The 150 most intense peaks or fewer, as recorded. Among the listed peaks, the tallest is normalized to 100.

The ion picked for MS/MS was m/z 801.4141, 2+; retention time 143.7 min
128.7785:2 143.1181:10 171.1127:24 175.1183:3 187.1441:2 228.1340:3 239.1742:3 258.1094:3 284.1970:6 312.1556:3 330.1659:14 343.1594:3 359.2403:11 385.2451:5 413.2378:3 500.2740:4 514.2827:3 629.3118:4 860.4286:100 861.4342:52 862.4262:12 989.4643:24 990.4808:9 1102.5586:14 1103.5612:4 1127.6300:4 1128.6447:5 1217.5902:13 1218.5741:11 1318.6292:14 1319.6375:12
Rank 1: AVLTDLEPGTMDAIR
ID confidence: 99%
Modified residues: none
Chemical formula: C68H116N18O24S
Calculated monoisotopic mass: 1600.8131 Da
Share of listed intensity explained: 82%
Bonds covered: 8 of 14
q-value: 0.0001
Protein match: Tubulin beta chain (TUB3, B8BRR6)
Position in protein: 64-78
Neutral mass: 1600.814 Da
Matched peaks:
175.1183,y(1)
359.2403,y(3)
860.4286,y(8)
989.4643,y(9)
1102.5586,y(10)
1217.5902,y(11)
1318.6292,y(12)
171.1127,b(2)
284.1970,b(3)
385.2451,b(4)
500.2740,b(5)
143.1181,a(2)
312.1556,internal LTD-H2O
330.1659,internal LTD
861.4342,y(8) M+1
1103.5612,y(10) M+1
1319.6375,y(12) M+1

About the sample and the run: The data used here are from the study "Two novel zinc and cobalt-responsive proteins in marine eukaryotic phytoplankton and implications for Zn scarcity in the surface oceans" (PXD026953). Conditions of this sample: organism: Thalassiosira pseudonana; strain: CCMP1335; material: whole cells; treatment: zinc added (no cobalt); time: log phase; medium: EDTA-buffered trace metal seawater medium. Enzymatic digestion was performed using trypsin. Spectra from Q Exactive.